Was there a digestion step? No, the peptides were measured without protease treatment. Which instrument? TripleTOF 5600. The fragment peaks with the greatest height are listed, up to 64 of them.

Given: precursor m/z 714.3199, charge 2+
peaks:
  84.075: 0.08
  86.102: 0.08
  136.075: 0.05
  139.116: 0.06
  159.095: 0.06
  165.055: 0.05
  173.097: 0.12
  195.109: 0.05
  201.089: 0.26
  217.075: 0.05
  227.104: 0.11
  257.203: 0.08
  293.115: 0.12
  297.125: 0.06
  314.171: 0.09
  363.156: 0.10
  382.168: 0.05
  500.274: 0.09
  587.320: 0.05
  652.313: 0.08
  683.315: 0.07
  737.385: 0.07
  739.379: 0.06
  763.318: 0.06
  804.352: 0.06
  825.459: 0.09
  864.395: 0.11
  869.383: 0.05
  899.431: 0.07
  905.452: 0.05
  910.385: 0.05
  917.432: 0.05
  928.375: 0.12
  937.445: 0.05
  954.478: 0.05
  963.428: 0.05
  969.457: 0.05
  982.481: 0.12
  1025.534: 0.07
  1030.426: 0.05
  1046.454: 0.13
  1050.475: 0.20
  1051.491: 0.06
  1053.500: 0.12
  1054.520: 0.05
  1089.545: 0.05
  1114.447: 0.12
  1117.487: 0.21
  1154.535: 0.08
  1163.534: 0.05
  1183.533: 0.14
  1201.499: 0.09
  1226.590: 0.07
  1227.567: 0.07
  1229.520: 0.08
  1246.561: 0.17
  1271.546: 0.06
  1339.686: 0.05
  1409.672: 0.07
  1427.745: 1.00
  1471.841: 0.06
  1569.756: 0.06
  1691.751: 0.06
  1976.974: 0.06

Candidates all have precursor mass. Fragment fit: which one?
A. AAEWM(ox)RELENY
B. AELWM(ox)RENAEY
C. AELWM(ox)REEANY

Chosen: B (AELWM(ox)RENAEY).

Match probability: 98%
Peaks accounted for:
imm Y: 136.075
b2: 201.089
y2-18: 293.115
b3: 314.171
y3: 382.168
y7-18: 910.385
y7: 928.375
b8-64: 982.481
b8: 1046.454
y8: 1114.447
y9: 1227.567
b10-17: 1229.520
b10: 1246.561